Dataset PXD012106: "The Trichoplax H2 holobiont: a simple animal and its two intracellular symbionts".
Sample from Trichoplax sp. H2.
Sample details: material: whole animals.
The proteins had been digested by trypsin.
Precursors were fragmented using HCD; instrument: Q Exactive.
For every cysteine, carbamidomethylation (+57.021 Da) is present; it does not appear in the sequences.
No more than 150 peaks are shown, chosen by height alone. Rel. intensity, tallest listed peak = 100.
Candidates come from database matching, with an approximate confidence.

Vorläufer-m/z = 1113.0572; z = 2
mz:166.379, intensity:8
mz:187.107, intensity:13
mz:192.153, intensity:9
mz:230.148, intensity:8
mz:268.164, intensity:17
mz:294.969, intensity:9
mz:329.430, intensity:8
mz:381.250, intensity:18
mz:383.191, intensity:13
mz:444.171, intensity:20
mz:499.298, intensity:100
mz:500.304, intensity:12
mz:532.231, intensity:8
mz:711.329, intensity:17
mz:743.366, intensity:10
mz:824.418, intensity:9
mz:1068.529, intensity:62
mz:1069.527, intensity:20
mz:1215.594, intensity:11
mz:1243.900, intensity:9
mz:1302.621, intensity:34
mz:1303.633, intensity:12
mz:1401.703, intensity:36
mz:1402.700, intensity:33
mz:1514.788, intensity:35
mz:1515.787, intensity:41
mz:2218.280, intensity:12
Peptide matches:
1) DVNDPAVIVSFPLDEDPNIR - fairly confident, 90%
Mods: none; Formula: C98H153N25O34; Mass error: -0.6 ppm; Explained intensity: 88%; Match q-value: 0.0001; From protein: isoleucine--tRNA ligase (TRIADDRAFT_25814, B3RWY6); Protein positions: 198-217
Ion assignments: 187.107 a2 | 268.164 PAV internal | 381.250 PAVI internal | 383.191 DPAV internal | 444.171 b4 | 499.298 y4 | 500.304 y4 isotope | 711.329 b7 | 743.366 y6 | 824.418 b8 | 1068.529 y9 | 1069.527 y9 isotope | 1215.594 y10 | 1302.621 y11 | 1303.633 y11 isotope | 1401.703 y12 | 1402.700 y12 isotope | 1514.788 y13 | 1515.787 y13 isotope